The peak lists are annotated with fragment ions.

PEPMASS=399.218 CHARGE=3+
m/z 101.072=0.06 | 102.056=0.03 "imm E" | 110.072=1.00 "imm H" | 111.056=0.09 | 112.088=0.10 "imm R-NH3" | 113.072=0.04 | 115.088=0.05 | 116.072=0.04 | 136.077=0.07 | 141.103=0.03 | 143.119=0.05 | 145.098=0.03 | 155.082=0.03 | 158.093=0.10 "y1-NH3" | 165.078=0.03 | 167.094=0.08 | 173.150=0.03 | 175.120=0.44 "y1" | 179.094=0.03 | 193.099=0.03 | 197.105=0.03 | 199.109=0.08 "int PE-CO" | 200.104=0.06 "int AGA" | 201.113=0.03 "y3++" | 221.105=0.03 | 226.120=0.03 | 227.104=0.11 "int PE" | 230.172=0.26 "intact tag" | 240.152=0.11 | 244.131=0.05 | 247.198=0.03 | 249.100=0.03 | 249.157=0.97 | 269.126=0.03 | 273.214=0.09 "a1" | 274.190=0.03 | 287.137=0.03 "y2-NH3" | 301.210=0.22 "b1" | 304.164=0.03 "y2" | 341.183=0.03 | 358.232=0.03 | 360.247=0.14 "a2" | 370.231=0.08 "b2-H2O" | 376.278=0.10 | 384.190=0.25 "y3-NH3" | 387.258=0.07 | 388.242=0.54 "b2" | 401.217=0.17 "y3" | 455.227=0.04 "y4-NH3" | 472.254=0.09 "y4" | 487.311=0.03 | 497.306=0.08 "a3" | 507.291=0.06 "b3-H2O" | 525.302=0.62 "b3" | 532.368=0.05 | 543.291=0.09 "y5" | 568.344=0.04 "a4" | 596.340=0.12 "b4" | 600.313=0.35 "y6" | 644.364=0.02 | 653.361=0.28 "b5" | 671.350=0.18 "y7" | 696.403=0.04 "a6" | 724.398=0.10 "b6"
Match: (+229.16)-ASHAGAAPER, probability 0.99
Molecular formula: C47[13C]4H83N16[15N]O16 | Monoisotopic mass: 1194.6308 Da | Intensity explained: 71% | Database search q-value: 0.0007 | Taxon: Cupriavidus necator

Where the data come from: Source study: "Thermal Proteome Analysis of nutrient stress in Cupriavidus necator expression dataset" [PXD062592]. Organism of origin: Cupriavidus necator H16. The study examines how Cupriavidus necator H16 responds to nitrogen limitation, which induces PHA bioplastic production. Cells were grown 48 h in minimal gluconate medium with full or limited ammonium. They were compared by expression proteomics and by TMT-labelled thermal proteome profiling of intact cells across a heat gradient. Sample conditions: strain: H16; material: cells. The digestion used trypsin. Data were collected on Q Exactive. Peaks come from MaxQuant's processed lists, in which most multiply charged fragments are given as 1+.